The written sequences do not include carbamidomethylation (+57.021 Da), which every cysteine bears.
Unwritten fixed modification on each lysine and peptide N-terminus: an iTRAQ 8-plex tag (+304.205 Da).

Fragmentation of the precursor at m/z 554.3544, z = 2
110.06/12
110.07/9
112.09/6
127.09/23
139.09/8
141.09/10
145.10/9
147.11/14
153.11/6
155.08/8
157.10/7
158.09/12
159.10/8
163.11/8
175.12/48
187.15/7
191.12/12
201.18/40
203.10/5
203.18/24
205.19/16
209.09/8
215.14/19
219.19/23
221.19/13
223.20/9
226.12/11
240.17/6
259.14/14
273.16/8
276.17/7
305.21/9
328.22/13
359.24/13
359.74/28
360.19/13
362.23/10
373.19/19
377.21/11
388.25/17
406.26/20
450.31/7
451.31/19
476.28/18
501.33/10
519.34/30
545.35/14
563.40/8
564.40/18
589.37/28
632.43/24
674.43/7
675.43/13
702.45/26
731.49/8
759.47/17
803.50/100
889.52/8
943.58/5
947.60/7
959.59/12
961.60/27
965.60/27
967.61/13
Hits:
#1 TIIVTTR (0.99)
Molecular formula: C42[13C]7H90N13[15N]O14
Error: -2.1 ppm
Backbone bonds with an ion: 6 of 6
Species: Capra hircus
Neutral mass: 1106.694 Da
Order taken from the database: none
Peak assignments: immonium R-NH3 = 112.09; y1-NH3+ = 158.09; y1+ = 175.12; y2-NH3+ = 259.14; y2+ = 276.17; y3-NH3+ = 360.19; y3+ = 377.21; b1+ = 406.26; y4+ = 476.28; b2-H2O+ = 501.33; b2+ = 519.34; precursor-H2O++ = 545.35; y5+ = 589.37; b3+ = 632.43; y6+ = 702.45; b4+ = 731.49

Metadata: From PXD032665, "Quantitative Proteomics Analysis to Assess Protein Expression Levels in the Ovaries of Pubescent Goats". This sample is of Capra hircus origin. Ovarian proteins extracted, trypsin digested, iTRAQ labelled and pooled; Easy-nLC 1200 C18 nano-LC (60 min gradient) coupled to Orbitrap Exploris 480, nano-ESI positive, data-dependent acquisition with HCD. Experimental condition: strain: Anhui white goat; material: ovary; itraq mix: prepubertal and pubertal ovaries. Protease: trypsin.